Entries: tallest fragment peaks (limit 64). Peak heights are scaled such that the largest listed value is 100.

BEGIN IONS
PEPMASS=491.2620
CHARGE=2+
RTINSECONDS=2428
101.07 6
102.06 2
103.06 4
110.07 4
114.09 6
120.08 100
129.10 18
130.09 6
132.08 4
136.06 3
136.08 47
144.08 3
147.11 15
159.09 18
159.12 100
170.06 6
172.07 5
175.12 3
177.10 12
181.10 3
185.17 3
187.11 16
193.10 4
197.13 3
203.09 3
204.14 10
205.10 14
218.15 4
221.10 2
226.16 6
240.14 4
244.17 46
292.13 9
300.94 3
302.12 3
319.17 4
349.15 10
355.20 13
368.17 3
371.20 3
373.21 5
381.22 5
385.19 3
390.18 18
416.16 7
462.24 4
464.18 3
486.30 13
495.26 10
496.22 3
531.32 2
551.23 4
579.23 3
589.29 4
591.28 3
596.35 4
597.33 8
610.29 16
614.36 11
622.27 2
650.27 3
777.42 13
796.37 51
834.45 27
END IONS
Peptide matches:
1) FGYQIEPK, 0.99
Modifications: none
Formula: C47H68N10O13
Explained intensity: 54%
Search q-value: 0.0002
Neutral mass: 980.509 Da
Peak identities:
120.08  F immonium
136.08  Y immonium
244.17  y2
834.45  y7
129.10  y1-18
147.11  y1
205.10  b2
486.30  y4
777.42  y6
355.20  y3-18
177.10  a2
614.36  y5
349.15  GYQ internal
292.13  YQ internal
597.33  y5-17
130.09  y1-17
226.16  y2-18
101.07  Q immonium
373.21  y3
193.10  GY-28 internal
596.35  y5-18
462.24  GYQI internal
368.17  b3
371.20  QIE internal
496.22  b4
221.10  GY internal
102.06  E immonium
Further peaks fit a co-eluting peptide: SVWDNYAK/2 at m/z 491.74, with b2 187.11, y2 218.15, y3 381.22, y4 495.26, y5 610.29, y6 796.37

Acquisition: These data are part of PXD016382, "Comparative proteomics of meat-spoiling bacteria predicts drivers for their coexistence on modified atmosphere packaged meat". Conditions of this sample: material: bacterial cells; medium: meat simulation medium; time: exponential growth phase. Protease: trypsin. The measurements used Q Exactive HF-X as the mass spectrometer and HCD for fragmentation.